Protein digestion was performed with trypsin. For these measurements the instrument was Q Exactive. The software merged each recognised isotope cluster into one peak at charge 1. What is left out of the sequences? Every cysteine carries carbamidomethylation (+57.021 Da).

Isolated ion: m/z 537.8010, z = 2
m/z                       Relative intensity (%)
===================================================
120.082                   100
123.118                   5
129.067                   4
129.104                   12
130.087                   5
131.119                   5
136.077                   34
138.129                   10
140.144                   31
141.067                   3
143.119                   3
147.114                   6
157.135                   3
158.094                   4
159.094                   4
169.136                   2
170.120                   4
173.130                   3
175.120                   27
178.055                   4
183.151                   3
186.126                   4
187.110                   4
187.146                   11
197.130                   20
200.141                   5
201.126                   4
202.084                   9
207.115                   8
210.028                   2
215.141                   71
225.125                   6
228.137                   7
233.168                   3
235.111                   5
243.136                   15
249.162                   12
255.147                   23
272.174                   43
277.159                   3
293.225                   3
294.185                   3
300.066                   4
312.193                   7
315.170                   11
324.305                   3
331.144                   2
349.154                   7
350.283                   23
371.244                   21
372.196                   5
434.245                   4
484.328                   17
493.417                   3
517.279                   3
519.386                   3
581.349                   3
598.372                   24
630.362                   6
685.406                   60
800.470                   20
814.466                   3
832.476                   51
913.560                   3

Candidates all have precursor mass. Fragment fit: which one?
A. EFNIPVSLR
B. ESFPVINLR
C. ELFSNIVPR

Option: C; peptide: ELFSNIVPR. Tally of matched b and y ions: 1 for A, 1 for B and 8 for C.

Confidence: 99%
Peak annotations: [(120.082, "imm. F"), (158.094, "y1-NH3"), (169.136, "internal VP-CO"), (175.120, "y1"), (197.130, "internal VP"), (200.141, "internal NI-CO"), (202.084, "internal SN"), (207.115, "internal FS-CO"), (215.141, "a2"), (225.125, "b2-H2O"), (228.137, "internal NI"), (235.111, "internal FS"), (243.136, "b2"), (255.147, "y2-NH3"), (272.174, "y2"), (315.170, "internal SNI"), (331.144, "internal FSN-H2O"), (349.154, "internal FSN"), (371.244, "y3"), (372.196, "b3-H2O"), (484.328, "y4"), (581.349, "y5-NH3"), (598.372, "y5"), (685.406, "y6"), (814.466, "y7-H2O"), (832.476, "y7")]